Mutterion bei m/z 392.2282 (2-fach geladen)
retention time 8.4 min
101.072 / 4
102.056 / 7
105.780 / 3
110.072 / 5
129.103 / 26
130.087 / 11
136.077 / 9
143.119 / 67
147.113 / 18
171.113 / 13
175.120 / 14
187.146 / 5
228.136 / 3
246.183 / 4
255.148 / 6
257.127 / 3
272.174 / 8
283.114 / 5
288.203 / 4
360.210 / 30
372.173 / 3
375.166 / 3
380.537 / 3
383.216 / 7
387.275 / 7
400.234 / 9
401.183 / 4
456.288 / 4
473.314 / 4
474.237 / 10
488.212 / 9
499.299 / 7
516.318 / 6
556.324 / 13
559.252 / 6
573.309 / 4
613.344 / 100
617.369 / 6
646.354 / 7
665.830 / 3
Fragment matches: 175.12 y1, 272.17 y2, 400.23 y3, 499.30 y4, 556.32 y5, 613.34 y6, 171.11 b2, 228.14 b3, 255.15 y2-NH3, 143.12 a2, 383.22 prec-H2O(2+), 101.07 Imm-Q
Possible peptides: {"GLGGVQPR": "99%"}
Formula: C33H58N12O10
Share of listed intensity explained: 55%
From protein: 4-hydroxybenzoyl-CoA reductase subunit alpha (DEACI_1793, A0A8S0X4W5)
Position in protein: 354-361
Observed mass: 782.442 Da

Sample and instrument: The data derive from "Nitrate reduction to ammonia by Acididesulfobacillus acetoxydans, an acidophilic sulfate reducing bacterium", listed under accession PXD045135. The biological material was derived from Acididesulfobacillus acetoxydans. Sample conditions: strain: DSM 29876; material: cells; medium: anoxic basal medium with glycerol and yeast extract; time: mid-exponential phase; treatment: nitrate as electron acceptor (20 mM nitrate). The digesting enzyme was trypsin. The fragmentation method was HCD, and the measurements were made on Orbitrap Exploris 480.